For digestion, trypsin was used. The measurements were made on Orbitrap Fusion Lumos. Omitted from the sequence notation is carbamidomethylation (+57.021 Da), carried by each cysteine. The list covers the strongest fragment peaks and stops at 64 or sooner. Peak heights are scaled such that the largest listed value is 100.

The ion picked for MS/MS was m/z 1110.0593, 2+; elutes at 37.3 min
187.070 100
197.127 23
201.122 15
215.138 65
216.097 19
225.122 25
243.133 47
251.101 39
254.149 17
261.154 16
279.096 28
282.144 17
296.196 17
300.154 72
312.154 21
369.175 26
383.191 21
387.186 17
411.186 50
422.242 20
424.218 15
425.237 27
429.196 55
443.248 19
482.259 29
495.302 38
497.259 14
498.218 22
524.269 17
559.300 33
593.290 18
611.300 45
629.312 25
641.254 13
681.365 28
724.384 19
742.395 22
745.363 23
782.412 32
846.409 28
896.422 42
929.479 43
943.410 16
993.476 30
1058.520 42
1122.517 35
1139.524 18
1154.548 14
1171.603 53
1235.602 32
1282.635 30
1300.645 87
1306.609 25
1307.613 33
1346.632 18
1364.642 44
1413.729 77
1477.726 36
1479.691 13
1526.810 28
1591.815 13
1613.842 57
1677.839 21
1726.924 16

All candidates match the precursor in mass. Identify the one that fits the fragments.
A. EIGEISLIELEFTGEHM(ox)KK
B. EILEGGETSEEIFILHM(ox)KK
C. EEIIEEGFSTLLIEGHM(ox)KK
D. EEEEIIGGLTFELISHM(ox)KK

The answer is A. Totals of matched b and y ions: 15 for A, 4 for B, 3 for C and 2 for D.

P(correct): 99%
Ion assignments: y3 (422.242), y4 (559.300), y6 (745.363), y7 (846.409), y8 (993.476), y9 (1122.517), y10 (1235.602), y11 (1364.642), y12 (1477.726), y14 (1677.839), b2 (243.133), b3 (300.154), b4 (429.196), b6 (629.312), b7 (742.395), y4-CH4SO (495.302), y6-CH4SO (681.365), y7-CH4SO (782.412), y8-CH4SO (929.479), y9-CH4SO (1058.520), y10-CH4SO (1171.603), y11-CH4SO (1300.645), y11-H2O (1346.632), y12-CH4SO (1413.729), y13-CH4SO (1526.810), y14-CH4SO (1613.842), y15-CH4SO (1726.924), b2-H2O (225.122), b3-H2O (282.144), b4-H2O (411.186), b5-H2O (524.269), b6-H2O (611.300), b7-H2O (724.384), a2 (215.138), int(GEIS) (387.186), int(EISL) (443.248)
Probably mixed in: DYSQFVGDPAAGNPNNFYGGK (2+), giving y3 (261.154), b2 (279.096), y4 (424.218), b5 (641.254), y8 (896.422), y13 (1306.609)